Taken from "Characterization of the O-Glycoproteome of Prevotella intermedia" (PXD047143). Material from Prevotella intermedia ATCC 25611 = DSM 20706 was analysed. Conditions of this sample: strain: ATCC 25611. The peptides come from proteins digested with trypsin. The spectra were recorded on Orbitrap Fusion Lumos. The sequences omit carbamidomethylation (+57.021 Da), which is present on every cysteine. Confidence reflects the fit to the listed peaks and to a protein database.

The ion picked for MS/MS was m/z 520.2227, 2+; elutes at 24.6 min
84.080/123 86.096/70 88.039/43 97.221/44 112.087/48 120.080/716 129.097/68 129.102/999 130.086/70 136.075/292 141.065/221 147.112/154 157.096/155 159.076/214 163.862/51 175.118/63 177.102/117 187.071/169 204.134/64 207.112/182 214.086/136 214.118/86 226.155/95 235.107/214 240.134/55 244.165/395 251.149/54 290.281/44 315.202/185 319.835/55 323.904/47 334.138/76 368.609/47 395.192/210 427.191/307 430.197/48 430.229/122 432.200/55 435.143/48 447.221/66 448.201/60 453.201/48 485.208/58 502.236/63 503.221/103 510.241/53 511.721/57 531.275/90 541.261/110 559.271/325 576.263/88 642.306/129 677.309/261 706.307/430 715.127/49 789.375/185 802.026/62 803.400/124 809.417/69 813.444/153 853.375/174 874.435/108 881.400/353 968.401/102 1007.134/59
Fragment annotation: 147.112 -> y1; 244.165 -> y2; 315.202 -> y3; 430.229 -> y4; 559.271 -> y5; 706.307 -> y6; 853.375 -> y7; 427.191 -> y7++; 968.401 -> y8; 187.071 -> b2; 334.138 -> b3; 129.102 -> y1-H2O; 130.086 -> y1-NH3; 226.155 -> y2-H2O; 541.261 -> y5-H2O; 642.306 -> y6-CH4SO; 789.375 -> y7-CH4SO; 395.192 -> y7-CH4SO++; 159.076 -> a2; 84.080 -> K-NH3 immonium; 88.039 -> D immonium; 120.080 -> F immonium
Top candidate: ADFM(+15.99)EDAPK, probability 0.99
Modifications: oxidation on M4; Formula: C44H66N10O17S; Monoisotopic mass: 1038.4328 Da; Precursor mass error: -1.9 ppm; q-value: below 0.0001; Order not fixed by the main ion series: none